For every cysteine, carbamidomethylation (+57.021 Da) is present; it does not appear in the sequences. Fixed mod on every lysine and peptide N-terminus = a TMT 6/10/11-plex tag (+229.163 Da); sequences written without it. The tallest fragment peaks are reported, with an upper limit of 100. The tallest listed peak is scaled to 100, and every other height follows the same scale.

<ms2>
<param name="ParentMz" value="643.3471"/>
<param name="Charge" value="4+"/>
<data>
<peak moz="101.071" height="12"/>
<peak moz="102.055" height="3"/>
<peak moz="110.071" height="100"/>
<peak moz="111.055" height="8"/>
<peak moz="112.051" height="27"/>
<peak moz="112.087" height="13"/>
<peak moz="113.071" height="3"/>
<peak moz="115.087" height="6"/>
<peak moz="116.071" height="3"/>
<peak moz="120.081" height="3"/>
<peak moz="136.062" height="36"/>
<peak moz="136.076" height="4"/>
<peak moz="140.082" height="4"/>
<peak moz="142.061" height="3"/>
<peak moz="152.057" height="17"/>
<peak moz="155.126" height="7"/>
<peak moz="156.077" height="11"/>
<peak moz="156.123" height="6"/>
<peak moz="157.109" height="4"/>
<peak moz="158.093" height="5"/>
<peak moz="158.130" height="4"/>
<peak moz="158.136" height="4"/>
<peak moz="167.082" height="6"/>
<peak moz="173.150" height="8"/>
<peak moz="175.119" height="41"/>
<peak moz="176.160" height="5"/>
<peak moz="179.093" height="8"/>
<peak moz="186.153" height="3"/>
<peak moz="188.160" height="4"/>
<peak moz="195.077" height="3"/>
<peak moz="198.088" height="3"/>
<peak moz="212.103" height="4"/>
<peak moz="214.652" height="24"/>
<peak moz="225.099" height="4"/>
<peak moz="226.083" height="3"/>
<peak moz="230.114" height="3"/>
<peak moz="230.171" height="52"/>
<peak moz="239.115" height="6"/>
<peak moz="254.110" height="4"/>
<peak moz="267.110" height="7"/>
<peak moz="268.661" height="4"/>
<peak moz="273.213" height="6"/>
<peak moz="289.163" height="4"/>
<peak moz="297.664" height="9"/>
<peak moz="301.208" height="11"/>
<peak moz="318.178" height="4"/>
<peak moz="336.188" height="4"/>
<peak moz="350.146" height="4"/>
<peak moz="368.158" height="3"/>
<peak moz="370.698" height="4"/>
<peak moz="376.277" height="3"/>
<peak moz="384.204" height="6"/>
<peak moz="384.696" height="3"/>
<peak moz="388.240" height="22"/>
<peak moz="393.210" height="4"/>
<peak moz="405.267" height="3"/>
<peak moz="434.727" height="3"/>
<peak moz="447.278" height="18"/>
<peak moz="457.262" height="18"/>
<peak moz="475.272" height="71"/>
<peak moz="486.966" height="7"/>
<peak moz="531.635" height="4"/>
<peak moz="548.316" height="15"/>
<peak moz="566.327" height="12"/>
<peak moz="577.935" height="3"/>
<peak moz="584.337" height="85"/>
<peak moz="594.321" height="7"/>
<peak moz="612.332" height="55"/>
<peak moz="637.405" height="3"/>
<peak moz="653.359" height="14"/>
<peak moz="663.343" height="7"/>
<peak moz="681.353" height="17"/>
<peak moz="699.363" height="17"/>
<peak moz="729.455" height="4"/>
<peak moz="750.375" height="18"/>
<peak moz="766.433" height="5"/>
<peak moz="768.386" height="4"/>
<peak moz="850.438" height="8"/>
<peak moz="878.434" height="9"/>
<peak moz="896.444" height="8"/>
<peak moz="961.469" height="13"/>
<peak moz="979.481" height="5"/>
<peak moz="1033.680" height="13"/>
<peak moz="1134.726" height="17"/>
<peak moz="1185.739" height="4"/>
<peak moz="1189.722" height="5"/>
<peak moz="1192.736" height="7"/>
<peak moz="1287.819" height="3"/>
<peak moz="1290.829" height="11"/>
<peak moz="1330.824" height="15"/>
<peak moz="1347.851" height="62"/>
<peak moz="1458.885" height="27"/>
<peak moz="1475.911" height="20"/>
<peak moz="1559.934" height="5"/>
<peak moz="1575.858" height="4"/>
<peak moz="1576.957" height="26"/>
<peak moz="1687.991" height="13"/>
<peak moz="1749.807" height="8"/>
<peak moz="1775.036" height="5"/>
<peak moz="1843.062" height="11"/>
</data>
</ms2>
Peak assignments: 175.119 y1+ +R | 1290.829 y8+ | 1347.851 y9+ +G | 1475.911 y10+ +Q | 1576.957 y11+ +T | 301.208 b1+ +A | 388.240 b2+ +S | 475.272 b3+ +S | 612.332 b4+ +H | 699.363 b5+ +S | 157.109 y1-H2O+ | 158.093 y1-NH3+ | 637.405 y8-NH3++ | 1330.824 y9-NH3+ | 1458.885 y10-NH3+ | 729.455 y10-H2O++ | 1559.934 y11-NH3+ | 1687.991 y12-NH3+ | 457.262 b3-H2O+ | 594.321 b4-H2O+ | 297.664 b4-H2O++ | 681.353 b5-H2O+ | 768.386 b6-H3PO4+ | 384.696 b6-H3PO4++ | 896.444 b7-H3PO4+ | 273.213 a1+ | 447.278 a3+ | 584.337 a4+ | 212.103 internal-QT-H2O | 225.099 internal-SH | 230.114 internal-QT | 101.071 immonium Q | 110.071 immonium H | 112.087 immonium R-NH3 | 230.171 intact tag
Candidate: ASSHSS(+79.97)QTQGGGSVTKKR - fairly confident, 95%
PTMs: phosphorylation on S6
Molecular formula: C95[13C]12H184N30[15N]3O37P
Error: +0.4 ppm
Intensity explained: 62%
Backbone bonds with an ion: 10 of 17
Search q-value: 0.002
Protein: Prelamin-A/C (LMNA, P02545)
Neutral mass: 2569.359 Da
Order not shown by the fragments: S6-Q7, G11-K17

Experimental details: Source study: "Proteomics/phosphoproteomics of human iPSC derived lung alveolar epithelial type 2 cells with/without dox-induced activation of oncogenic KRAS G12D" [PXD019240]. Species sampled: Homo sapiens. Recorded for this sample: strain: iPSC line with NKX2-1 GFP and SFTPC tdTomato reporters; material: iPSC-derived alveolar epithelial type 2 cells; genotype: doxycycline-inducible KRAS G12D in AAVS1; extract: phosphopeptide enrichment; tmt mix: doxycycline vs vehicle. Cleaved with trypsin. Acquisition was done on Q Exactive HF-X. Note that fragments of known charge are reported as if singly charged.